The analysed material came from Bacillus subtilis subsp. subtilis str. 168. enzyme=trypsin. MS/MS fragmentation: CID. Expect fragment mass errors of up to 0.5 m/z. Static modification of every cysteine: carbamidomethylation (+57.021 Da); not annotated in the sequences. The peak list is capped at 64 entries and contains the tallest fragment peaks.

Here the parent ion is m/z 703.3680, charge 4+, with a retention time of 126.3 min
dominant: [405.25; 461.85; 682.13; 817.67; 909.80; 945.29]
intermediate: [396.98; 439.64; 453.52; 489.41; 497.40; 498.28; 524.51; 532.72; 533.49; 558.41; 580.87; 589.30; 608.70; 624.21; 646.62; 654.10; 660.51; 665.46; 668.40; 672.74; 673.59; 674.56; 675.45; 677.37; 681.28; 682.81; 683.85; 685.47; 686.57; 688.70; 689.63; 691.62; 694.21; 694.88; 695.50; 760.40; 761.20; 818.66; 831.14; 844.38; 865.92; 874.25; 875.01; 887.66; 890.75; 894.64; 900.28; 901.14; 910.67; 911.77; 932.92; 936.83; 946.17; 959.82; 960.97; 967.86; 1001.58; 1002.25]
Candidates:
#1 (+43.01)-MRINHNIAALNTLNRLSSNNSASQK (0.30)
#2 something unlisted (0.70)
Explained peaks:
ion	m/z
b6++	405.25
b7++ or y9++	461.85
b8++	497.40
b4	558.41
b10++	589.30
b11++	646.62
b5-H2O	677.37
b5	695.50
y14++	760.40
y15++	817.67
y16++	874.25
y17++	909.80
y18++ or b16++	945.29
y19++	1001.58